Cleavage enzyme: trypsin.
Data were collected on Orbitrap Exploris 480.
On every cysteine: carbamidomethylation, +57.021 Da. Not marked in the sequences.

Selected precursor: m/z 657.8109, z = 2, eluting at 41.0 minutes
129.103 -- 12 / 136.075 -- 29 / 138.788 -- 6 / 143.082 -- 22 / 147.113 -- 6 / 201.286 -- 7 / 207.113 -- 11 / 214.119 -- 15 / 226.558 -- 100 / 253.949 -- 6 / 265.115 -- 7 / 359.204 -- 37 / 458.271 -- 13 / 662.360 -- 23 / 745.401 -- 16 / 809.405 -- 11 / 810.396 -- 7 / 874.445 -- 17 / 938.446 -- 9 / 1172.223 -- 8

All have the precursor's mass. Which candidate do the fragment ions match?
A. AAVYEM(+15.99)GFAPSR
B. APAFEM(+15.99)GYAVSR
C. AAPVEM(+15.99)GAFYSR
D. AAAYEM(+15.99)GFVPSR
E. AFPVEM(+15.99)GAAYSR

Answer: D

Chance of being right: 99%
Ions assigned: 359.204 y3, 458.271 y4, 662.360 y6, 809.405 y7, 938.446 y8, 143.082 b2, 214.119 b3, 745.401 y7-CH4SO, 874.445 y8-CH4SO, 136.075 immonium Y